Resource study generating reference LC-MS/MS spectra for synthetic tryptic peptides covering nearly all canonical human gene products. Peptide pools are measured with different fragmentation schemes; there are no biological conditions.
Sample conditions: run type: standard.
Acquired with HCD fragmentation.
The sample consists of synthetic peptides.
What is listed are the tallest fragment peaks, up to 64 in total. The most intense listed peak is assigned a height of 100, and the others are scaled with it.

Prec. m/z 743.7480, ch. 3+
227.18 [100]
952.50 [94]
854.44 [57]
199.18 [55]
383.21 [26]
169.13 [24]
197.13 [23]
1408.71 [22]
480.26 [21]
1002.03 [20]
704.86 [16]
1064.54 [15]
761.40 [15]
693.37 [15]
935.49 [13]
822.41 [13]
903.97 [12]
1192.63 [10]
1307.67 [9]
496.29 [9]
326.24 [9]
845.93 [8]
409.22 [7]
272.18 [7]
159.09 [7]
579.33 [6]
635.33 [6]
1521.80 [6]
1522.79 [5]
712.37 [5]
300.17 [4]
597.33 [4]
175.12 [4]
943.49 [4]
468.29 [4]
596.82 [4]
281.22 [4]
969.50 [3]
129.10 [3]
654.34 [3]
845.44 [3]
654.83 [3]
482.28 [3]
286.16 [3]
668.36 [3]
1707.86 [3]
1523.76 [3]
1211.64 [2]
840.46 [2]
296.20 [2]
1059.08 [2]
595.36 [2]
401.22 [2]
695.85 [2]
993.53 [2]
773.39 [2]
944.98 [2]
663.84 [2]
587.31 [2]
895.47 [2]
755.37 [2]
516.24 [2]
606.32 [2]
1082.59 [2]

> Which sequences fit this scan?
#1 LLVPVWITDKELENVASFR - 99%

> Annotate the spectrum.
* 227.18 = b2
* 952.50 = y16 2+
* 854.44 = y14 2+
* 199.18 = a2
* 383.21 = internal PVW
* 169.13 = internal VP-CO
* 197.13 = internal VP
* 1408.71 = y12
* 480.26 = y4
* 1002.03 = y17 2+
* 704.86 = y12 2+
* 1064.54 = y9
* 761.40 = y13 2+
* 693.37 = y6
* 935.49 = y8
* 822.41 = y7
* 903.97 = y15 2+
* 1192.63 = y10
* 1307.67 = y11
* 496.29 = internal PVWI
* 326.24 = b3
* 845.93 = y14-NH3 2+
* 409.22 = y3
* 272.18 = internal WI-CO
* 159.09 = imm(W)
* 579.33 = y5
* 635.33 = y16 3+
* 1521.80 = y13
* 712.37 = internal PVWITD
* 300.17 = internal WI
* 175.12 = y1
* 943.49 = y16-H2O 2+
* 596.82 = y10 2+
* 654.34 = y11 2+
* 845.44 = y14-H2O 2+
* 482.28 = internal VPVW
* 286.16 = internal VW
* 668.36 = y17 3+
* 1707.86 = y14
* 296.20 = internal VPV
* 401.22 = internal WIT
* 695.85 = y12-H2O 2+
* 516.24 = internal WITD